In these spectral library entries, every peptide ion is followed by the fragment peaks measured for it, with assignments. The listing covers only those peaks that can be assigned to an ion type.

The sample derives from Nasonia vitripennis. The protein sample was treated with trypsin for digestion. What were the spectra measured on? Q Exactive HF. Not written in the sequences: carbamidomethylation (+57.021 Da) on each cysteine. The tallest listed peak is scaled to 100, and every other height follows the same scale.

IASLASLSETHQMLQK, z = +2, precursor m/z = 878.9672
129.102 / 62 [y1-H2O], 130.086 / 25 [y1-NH3], 147.113 / 26 [y1], 185.128 / 38 [b2], 201.123 / 25 [int. SL], 254.149 / 58 [b3-H2O],
258.145 / 19 [y2-NH3], 272.159 / 76 [b3], 275.172 / 21 [y2], 343.196 / 36 [int. ASLA], 519.295 / 23 [y4], 525.302 / 29 [b6-H2O],
647.350 / 24 [y5], 784.417 / 31 [y6], 786.914 / 23 [y14++], 885.462 / 25 [y7], 1014.503 / 27 [y8], 1092.552 / 25 [b11-H2O],
1101.536 / 100 [y9], 1214.630 / 33 [y10], 1301.652 / 80 [y11], 1372.680 / 60 [y12], 1482.734 / 21 [b14]
Conf.: 0.99